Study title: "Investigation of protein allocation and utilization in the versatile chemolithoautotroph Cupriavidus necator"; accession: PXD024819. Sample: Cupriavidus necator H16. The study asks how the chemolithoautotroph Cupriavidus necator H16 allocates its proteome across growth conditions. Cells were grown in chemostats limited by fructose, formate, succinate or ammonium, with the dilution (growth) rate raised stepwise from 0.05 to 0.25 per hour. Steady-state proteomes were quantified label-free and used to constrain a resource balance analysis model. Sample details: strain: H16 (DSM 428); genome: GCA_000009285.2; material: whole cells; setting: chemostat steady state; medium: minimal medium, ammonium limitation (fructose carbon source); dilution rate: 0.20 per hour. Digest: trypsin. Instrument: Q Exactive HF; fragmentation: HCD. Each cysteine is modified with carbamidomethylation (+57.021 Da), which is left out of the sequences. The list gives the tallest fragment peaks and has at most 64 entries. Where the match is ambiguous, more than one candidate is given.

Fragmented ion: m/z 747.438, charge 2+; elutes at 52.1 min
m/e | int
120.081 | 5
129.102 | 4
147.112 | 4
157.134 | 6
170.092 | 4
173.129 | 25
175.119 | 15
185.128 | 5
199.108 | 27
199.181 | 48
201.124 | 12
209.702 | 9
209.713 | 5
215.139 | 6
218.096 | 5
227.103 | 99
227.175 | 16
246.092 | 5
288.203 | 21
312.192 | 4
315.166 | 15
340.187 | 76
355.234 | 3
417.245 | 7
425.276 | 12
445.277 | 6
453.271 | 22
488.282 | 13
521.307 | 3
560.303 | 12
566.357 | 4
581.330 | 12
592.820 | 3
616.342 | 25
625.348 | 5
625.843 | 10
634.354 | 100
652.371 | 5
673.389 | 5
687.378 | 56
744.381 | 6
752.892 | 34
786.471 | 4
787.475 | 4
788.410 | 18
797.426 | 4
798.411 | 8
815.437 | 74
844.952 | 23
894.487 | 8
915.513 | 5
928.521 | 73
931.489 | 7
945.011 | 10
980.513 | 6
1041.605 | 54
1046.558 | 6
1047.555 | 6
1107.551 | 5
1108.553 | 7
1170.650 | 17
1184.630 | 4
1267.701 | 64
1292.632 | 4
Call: LIPEILQAQAEIR 99%
Modified residues: none; Molecular formula: C67H116N18O20; Calculated mass: 1492.8613 Da; Share of listed intensity explained: 74%; Cleavages seen: 11 of 12; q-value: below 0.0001; From protein: Amidohydrolase (hipO, Q0K6J8); Residues: 3-15; Order not fixed by the main ion series: none
Labelled peaks: 175.12 y1, 288.20 y2, 417.25 y3, 488.28 y4, 616.34 y5, 687.38 y6, 815.44 y7, 928.52 y8, 1041.61 y9, 521.31 y9++, 1170.65 y10, 1267.70 y11, 634.35 y11++, 227.18 b2, 453.27 b4, 566.36 b5, 797.43 y7-H2O, 798.41 y7-NH3, 625.35 y11-H2O++, 625.84 y11-NH3++, 199.18 a2, 425.28 a4, 199.11 int. PE-CO, 227.10 int. PE, 340.19 int. IPE, 355.23 int. ILQ, 581.33 int. PEILQ, 652.37 int. PEILQA